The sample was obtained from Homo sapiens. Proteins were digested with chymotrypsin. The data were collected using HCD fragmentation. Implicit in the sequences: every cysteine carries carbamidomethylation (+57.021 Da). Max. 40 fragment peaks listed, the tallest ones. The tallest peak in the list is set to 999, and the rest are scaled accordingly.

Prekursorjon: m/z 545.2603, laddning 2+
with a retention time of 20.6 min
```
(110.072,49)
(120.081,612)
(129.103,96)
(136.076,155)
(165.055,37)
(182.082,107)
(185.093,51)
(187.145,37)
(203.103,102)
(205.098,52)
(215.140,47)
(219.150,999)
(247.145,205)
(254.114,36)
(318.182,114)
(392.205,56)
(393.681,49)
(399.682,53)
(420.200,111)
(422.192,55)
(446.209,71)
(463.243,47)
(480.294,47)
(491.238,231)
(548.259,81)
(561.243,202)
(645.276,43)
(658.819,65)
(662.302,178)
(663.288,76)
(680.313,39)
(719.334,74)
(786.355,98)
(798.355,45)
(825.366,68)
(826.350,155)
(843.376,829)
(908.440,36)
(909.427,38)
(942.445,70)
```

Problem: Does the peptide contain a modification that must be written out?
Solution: No, none.

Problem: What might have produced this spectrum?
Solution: FVGPQHAGNY
Conf.: high

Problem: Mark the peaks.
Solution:
  219.150 a2
  843.376 y8
  120.081 imm. F
  491.238 internal-PQHAG
  247.145 b2
  561.243 y5
  136.076 imm. Y
  826.350 y8-NH3
  420.200 internal-GPQH
  182.082 y1
  786.355 y7
  446.209 b9-NH3 2+
  942.445 y9
  422.192 y8 2+
  110.072 imm. H
  393.681 y7 2+
  908.440 b9

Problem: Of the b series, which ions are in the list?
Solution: b2 and b9.

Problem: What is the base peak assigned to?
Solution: The peak at m/z 219.150 is the ion a2, which here means the first 2 residues (FV), charge 1+, minus CO.

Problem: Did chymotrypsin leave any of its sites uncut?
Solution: The peptide has 1, after F1.

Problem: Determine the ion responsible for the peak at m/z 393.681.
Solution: The peak at m/z 393.681 is assigned to y7 2+, which represents the last 7 residues (PQHAGNY), charge 2+.